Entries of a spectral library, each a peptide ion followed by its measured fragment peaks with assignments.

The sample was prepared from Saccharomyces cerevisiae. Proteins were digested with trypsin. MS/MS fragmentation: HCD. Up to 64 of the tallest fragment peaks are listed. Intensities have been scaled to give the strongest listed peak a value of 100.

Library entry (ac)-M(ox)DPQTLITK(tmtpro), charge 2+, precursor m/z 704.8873
115.086 4
175.119 3
178.396 16
185.092 5 internal DP-CO
190.053 15 b1
198.123 5 internal PQ-CO
212.102 4 internal QT-H2O
213.087 6 internal DP
226.118 31 internal PQ
230.113 9 internal QT
230.170 7
233.180 3
241.081 3 b2-CH4SO
283.140 3
287.069 2 b2-H2O
299.171 5
305.080 12 b2
305.214 5 intact tag
309.155 48 internal PQT-H2O
309.169 2
310.139 4
327.166 26 internal PQT
341.145 15 internal DPQ
388.288 5
394.245 3
402.132 6 b3
414.198 3
419.159 3
422.240 6
424.182 35
440.250 7 internal PQTL
442.193 13 internal DPQT
451.320 40 y1
508.340 3
512.180 2 b4-H2O
534.357 2 y2-H2O
535.328 2
537.266 6
543.846 3 y7-H2O 2+
544.340 2 y7-NH3 2+
549.230 3
552.367 100 y2
555.276 3
587.212 5
595.218 7
613.228 36 b5-H2O
631.238 12 b5
647.440 3 y3-H2O
665.451 83 y3
726.311 6 b6-H2O
778.535 29 y4
861.573 3 y5-H2O
879.582 24 y5
990.614 3 y6-NH3
1007.639 3 y6
1104.692 2 y7
1246.680 3
1247.675 5
1248.671 5
1249.655 2
1250.691 2
1251.684 4
1252.683 4
1253.690 6
Assignment confidence: 99%